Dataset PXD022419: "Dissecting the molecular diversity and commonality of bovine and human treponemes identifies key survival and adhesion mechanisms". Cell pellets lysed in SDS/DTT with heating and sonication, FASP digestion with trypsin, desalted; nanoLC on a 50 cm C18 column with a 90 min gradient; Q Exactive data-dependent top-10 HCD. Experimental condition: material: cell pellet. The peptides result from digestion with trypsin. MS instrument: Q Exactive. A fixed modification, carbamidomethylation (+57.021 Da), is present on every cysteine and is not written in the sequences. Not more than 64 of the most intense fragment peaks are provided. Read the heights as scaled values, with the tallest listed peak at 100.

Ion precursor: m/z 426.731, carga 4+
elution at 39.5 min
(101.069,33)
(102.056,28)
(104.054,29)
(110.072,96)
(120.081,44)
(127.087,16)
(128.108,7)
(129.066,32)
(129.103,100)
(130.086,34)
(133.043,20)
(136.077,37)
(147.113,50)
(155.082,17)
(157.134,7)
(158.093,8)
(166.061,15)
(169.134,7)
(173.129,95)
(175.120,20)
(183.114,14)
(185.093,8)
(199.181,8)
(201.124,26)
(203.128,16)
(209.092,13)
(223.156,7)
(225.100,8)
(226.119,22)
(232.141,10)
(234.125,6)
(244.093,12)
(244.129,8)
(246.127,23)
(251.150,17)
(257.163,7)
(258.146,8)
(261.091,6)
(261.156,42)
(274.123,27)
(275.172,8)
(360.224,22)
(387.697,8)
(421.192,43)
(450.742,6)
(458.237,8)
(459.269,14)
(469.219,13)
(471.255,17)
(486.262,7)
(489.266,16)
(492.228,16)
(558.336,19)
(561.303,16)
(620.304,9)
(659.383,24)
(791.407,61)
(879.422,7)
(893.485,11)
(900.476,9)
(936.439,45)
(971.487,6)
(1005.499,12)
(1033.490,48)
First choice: SLIHSICPHTVINGR
Estimated probability: 99%
Other possibilities: none
Formula: C73H122N24O21S; Explained intensity: 24%; Neutral mass: 1702.895 Da; Order not fixed by the main ion series: S1-L2, I3-H9, I12-N13
Ion assignments: 110.072 Imm-H | 133.043 Imm-C(cam) | 158.093 y1-NH3 | 173.129 a2 | 175.120 y1 | 183.114 b2-H2O | 201.124 b2 | 232.141 y2 | 459.269 y4 | 558.336 y5 | 659.383 y6